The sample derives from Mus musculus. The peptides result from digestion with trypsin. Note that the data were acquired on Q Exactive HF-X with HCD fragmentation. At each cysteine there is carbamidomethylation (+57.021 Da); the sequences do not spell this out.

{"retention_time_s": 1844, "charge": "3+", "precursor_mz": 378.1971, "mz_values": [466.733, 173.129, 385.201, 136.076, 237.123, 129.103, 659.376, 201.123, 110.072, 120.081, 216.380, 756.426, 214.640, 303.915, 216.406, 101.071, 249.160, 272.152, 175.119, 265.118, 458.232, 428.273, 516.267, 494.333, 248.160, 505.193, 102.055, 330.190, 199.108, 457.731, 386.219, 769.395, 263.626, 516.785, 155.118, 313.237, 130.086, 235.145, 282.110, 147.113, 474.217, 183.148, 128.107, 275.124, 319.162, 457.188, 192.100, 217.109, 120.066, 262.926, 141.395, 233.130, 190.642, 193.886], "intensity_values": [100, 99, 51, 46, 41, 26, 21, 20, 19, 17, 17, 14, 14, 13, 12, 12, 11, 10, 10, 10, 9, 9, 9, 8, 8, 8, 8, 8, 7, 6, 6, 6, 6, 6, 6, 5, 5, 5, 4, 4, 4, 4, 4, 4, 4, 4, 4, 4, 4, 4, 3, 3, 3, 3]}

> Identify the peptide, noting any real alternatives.
TVYPEDRPR
Probability correct: 99%

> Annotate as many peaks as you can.
  102.055 imm E
  136.076 imm Y
  173.129 a2
  175.119 y1
  201.123 b2
  214.640 y3++
  272.152 y4++
  385.201 y6++
  428.273 y3
  457.731 y7-H2O++
  466.733 y7++
  505.193 internal YPED
  516.267 y8++
  769.395 y6

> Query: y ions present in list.
y1, y3, y4, y6, y7 and y8.

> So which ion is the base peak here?
Ion y7++ is the peak at m/z 466.733: the last 7 residues (YPEDRPR), charge 2+.

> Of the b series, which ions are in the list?
b2.